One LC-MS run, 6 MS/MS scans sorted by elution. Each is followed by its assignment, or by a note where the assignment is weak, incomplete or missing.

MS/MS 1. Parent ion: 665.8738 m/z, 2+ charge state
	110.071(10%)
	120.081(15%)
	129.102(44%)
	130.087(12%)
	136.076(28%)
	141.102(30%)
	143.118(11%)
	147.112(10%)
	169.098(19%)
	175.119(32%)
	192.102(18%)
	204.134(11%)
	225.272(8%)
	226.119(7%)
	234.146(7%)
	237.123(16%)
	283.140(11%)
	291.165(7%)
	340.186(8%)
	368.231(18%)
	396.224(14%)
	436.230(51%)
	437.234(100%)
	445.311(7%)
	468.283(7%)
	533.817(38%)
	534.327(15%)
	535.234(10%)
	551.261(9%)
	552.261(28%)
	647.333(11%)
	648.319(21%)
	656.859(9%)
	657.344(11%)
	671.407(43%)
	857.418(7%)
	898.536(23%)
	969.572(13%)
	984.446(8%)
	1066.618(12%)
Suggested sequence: YTPAGGLPELK(cam)K, 70%
Peaks accounted for:
| m/z | ion |
|---|---|
| 129.102 | y1-H2O |
| 671.407 | y5 |
| 533.817 | y10++ |
| 136.076 | Y immonium |
| 898.536 | y8 |
| 237.123 | a2 |
| 396.224 | PAGGL internal |
| 969.572 | y9 |
| 130.087 | y1-NH3 |
| 1066.618 | y10 |
| 283.140 | PAGG internal |
| 147.112 | y1 |
| 656.859 | precursor-H2O++ |
| 340.186 | LPE internal |
| 445.311 | y3 |
| 226.119 | PAG internal |

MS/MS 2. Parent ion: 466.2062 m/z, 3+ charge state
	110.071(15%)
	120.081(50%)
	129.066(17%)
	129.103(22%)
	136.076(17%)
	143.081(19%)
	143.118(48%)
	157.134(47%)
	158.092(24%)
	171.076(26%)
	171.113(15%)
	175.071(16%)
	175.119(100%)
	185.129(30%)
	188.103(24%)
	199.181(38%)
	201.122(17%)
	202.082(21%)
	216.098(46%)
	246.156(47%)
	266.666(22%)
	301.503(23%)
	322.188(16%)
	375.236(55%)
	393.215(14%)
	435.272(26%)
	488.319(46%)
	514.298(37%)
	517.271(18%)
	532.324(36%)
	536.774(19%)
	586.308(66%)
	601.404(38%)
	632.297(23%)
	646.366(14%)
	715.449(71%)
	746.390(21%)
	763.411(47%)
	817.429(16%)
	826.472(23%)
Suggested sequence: DSC(cam)QGDSGGPLFR picked at isotope +1, 90%
Peaks accounted for:
| m/z | ion |
|---|---|
| 175.119 | y1 |
| 120.081 | F immonium |
| 532.324 | y4 |
| 435.272 | y3 |
| 158.092 | y1-NH3 |
| 266.666 | y4++ |
| 202.082 | SGG internal |
| 175.071 | a2 |
| 322.188 | y2 |
| 646.366 | y6 |

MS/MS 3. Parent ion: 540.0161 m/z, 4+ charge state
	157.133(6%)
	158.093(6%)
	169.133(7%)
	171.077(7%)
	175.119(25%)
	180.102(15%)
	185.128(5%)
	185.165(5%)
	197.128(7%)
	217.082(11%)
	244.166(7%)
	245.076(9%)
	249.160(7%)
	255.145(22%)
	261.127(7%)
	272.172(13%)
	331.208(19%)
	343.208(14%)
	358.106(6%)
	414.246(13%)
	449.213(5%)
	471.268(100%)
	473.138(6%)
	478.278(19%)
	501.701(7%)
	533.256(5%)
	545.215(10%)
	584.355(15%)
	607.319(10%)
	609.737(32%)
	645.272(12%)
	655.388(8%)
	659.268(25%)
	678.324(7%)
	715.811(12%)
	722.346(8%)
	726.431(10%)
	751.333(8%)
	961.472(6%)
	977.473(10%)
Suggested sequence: TDDGEEHPAHEVLAAIGAAPR picked at isotope +1, 99%
Peaks accounted for:
| m/z | ion |
|---|---|
| 471.268 | y5 |
| 609.737 | b11++ |
| 175.119 | y1 |
| 659.268 | b12++ |
| 255.145 | y2-NH3 |
| 584.355 | y6 |
| 343.208 | y3 |
| 414.246 | y4 |
| 272.172 | y2 |
| 715.811 | b13++ |
| 217.082 | b2 |
| 545.215 | b10++ |
| 726.431 | y8 |
| 655.388 | y7 |
| 751.333 | b14++ |
| 157.133 | LA-CO internal |
| 158.093 | y1-NH3 |
| 961.472 | y19-H2O++ |
| 185.128 | LA internal |

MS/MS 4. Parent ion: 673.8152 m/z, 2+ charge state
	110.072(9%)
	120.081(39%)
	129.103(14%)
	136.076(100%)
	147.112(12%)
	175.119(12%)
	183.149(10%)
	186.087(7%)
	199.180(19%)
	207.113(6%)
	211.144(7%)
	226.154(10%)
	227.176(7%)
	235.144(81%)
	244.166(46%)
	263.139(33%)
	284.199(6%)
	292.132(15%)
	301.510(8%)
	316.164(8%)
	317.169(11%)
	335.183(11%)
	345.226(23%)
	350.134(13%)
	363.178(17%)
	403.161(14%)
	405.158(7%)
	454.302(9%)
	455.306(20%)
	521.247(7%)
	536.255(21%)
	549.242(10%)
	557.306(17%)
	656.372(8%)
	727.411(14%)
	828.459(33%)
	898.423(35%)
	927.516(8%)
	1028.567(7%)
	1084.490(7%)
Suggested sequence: VYADPAGHPFC(cam)L, 65%
Peaks accounted for:
| m/z | ion |
|---|---|
| 136.076 | Y immonium |
| 235.144 | a2 |
| 120.081 | F immonium |
| 898.423 | y8 |
| 263.139 | b2 |
| 536.255 | y4 |
| 363.178 | PAGH internal |
| 292.132 | y2 |
| 350.134 | YAD internal |
| 110.072 | H immonium |
| 316.164 | b3-H2O |
| 405.158 | PFC(cam) internal |
| 1084.490 | y10 |

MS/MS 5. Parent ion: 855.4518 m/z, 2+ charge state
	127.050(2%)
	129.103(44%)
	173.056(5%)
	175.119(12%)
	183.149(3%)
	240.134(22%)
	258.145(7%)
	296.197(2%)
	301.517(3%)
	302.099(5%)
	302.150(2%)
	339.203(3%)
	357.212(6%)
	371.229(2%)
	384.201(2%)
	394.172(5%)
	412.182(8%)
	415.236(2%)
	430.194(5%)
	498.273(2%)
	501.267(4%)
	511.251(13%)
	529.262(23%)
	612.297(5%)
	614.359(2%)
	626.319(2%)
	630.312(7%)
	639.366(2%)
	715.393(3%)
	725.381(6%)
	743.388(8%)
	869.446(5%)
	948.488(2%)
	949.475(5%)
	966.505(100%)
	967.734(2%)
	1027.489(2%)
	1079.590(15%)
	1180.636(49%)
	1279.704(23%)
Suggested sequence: GDEKVTIPGFLTFER picked at isotope +1, 99%
Peaks accounted for:
| m/z | ion |
|---|---|
| 966.505 | y8 |
| 1180.636 | y10 |
| 1279.704 | y11 |
| 529.262 | b5 |
| 240.134 | EK-H2O internal |
| 1079.590 | y9 |
| 511.251 | b5-H2O |
| 175.119 | y1 |
| 743.388 | b7 |
| 412.182 | b4-H2O |
| 630.312 | b6 |
| 258.145 | EK internal |
| 725.381 | b7-H2O |
| 357.212 | EKV internal |
| 430.194 | b4 |
| 612.297 | b6-H2O |
| 869.446 | y7 |
| 949.475 | y8-NH3 |
| 302.099 | b3 |
| 173.056 | b2 |
| 501.267 | a5 |
| 339.203 | EKV-H2O internal |
| 302.150 | PGF internal |
| 415.236 | IPGF internal |
| 948.488 | y8-H2O |

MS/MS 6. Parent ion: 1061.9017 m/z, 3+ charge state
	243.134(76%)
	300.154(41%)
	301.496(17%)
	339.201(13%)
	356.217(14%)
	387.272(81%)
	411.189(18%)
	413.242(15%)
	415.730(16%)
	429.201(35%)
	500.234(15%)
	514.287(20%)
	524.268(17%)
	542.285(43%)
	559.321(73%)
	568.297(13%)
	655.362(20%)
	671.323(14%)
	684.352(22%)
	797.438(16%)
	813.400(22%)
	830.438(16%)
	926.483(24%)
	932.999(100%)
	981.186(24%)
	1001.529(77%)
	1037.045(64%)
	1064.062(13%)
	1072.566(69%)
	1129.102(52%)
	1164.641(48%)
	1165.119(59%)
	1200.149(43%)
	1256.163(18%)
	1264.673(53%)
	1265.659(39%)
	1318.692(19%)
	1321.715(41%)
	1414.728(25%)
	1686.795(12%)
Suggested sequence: IELGEIEAALAAHPSVAQAAVVPDRDGDIVR picked at isotope +1, 99%
Peaks accounted for:
| m/z | ion |
|---|---|
| 932.999 | y18++ |
| 387.272 | y3 |
| 1001.529 | y19++ |
| 243.134 | b2 |
| 559.321 | y5 |
| 1072.566 | y21++ |
| 1037.045 | y20++ |
| 1264.673 | y25++ |
| 1129.102 | y22++ |
| 1164.641 | y23++ |
| 542.285 | b5 |
| 1200.149 | y24++ |
| 300.154 | ELG internal |
| 429.201 | ELGE internal |
| 926.483 | b9 |
| 655.362 | b6 |
| 514.287 | a5 |
| 1318.692 | b13 |
| 1256.163 | y25-NH3++ |
| 524.268 | b5-H2O |
| 830.438 | y7 |
| 415.730 | y7++ |
| 413.242 | b4 |
| 356.217 | b3 |
| 1064.062 | y21-NH3++ |

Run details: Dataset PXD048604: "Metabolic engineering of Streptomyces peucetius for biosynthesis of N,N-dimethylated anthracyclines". Taxonomy: Streptomyces peucetius subsp. caesius. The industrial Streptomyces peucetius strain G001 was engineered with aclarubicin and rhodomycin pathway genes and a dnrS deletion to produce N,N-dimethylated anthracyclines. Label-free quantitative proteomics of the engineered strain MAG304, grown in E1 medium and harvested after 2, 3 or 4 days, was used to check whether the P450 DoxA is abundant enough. Enzyme: trypsin. MS2 spectra: HCD, acquired on Q Exactive HF.